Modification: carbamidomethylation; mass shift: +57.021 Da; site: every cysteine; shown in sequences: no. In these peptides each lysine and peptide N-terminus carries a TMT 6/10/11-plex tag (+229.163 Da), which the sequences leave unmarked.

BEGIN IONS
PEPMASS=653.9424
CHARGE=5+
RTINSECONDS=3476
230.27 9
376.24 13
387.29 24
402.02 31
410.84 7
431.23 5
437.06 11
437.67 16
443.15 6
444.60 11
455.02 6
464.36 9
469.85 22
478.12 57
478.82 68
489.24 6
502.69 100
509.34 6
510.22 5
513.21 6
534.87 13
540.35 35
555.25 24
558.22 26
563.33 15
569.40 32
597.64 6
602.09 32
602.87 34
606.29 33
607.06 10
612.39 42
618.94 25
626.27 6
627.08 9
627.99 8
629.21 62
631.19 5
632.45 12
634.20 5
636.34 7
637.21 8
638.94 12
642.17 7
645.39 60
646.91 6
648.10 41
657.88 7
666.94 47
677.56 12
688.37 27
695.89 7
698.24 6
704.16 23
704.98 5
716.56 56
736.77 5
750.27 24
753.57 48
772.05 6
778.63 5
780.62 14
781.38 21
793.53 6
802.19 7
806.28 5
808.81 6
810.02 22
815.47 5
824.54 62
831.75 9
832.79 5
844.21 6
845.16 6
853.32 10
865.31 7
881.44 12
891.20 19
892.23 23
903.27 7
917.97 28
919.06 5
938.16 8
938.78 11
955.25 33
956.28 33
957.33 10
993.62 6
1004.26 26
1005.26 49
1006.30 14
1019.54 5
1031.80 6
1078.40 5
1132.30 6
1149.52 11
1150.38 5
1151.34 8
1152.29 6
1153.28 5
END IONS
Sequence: RKPNYSSVDLSEVEWEDRDDVLR
Confidence: 0.99
Could also be: -
Formula: C136[13C]8H227N37[15N]2O47
Error: -0.7 ppm
Explained intensity: 31%
Cleavages seen: 8 of 22
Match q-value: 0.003
Precursor neutral mass: 3264.676 Da
Order not fixed by the main ion series: R1-S6, S7-V8, E14-D20, V21-R23
Fragment assignments:
y3 387.29
y11³⁺ or b4²⁺ 478.12
b11³⁺ 569.40
b6²⁺ 602.87
b12³⁺ 612.39
b13³⁺ 645.39
y10²⁺ 666.94
y17³⁺ or b14³⁺ 688.37
y11²⁺ 716.56
b9²⁺ 753.57
b10²⁺ 810.02
y13²⁺ 824.54
b12²⁺ 917.97
y15²⁺ 938.78

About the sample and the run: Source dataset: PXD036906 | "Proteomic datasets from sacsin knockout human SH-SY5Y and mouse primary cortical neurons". Species sampled: Mus musculus. Proteins were cut into peptides with trypsin. Fragmented using CID. MS2 resolution: low (0.5 m/z tolerance).